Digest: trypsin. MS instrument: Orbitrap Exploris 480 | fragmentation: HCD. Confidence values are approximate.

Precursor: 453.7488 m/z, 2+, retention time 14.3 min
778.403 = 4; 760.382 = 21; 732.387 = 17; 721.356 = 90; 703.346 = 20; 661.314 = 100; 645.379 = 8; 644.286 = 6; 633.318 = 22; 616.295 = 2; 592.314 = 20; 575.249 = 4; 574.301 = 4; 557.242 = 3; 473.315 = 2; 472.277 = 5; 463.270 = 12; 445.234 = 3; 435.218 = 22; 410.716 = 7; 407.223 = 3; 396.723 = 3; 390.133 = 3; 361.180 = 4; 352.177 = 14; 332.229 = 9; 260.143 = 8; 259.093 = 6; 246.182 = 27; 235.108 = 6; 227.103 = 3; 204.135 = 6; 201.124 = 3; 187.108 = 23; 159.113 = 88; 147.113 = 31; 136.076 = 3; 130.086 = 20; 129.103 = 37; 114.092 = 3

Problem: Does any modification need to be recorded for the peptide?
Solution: No modification to report.

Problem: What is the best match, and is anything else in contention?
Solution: RFMPEVK (0.95)

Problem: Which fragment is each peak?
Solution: 129.103 -> y1-H2O+, 130.086 -> y1-NH3+, 147.113 -> y1+, 246.182 -> y2+, 407.223 -> a3+, 435.218 -> b3+, 445.234 -> precursor-NH3++, 472.277 -> y4+, 633.318 -> a5+, 644.286 -> b5-NH3+, 661.314 -> b5+, 732.387 -> a6+, 760.382 -> b6+

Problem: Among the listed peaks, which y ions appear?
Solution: y1, y2 and y4.